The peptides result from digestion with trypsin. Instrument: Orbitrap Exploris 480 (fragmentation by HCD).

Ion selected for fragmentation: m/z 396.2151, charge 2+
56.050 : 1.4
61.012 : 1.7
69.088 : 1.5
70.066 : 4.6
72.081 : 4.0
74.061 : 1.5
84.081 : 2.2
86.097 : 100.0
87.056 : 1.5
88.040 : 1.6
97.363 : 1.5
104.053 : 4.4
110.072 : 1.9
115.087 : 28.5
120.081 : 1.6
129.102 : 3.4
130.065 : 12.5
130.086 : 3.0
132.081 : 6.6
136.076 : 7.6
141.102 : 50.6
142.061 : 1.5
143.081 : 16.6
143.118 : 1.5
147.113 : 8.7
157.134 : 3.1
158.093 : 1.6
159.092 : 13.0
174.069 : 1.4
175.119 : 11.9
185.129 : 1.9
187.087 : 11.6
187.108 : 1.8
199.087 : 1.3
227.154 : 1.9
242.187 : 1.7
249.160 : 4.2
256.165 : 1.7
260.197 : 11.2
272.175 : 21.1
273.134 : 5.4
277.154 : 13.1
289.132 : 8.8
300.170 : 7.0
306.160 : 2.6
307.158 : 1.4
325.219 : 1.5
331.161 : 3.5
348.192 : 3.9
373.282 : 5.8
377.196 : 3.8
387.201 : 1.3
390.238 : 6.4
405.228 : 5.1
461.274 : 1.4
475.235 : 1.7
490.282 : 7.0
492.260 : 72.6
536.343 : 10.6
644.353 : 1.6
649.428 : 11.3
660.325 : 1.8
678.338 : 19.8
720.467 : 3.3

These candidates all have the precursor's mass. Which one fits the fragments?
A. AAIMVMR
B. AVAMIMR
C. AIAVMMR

The answer is A.

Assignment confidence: 95%
Assignments: 175.119 [y1]; 306.160 [y2]; 405.228 [y3]; 143.081 [b2]; 256.165 [b3]; 387.201 [b4]; 158.093 [y1-NH3]; 289.132 [y2-NH3]; 115.087 [a2]; 72.081 [imm V]; 86.097 [imm L/I]; 104.053 [imm M]
Likely interfering peptide: AALYIIK [z=2] - 147.113 [y1]; 260.197 [y2]; 373.282 [y3]; 536.343 [y4]; 649.428 [y5]; 720.467 [y6]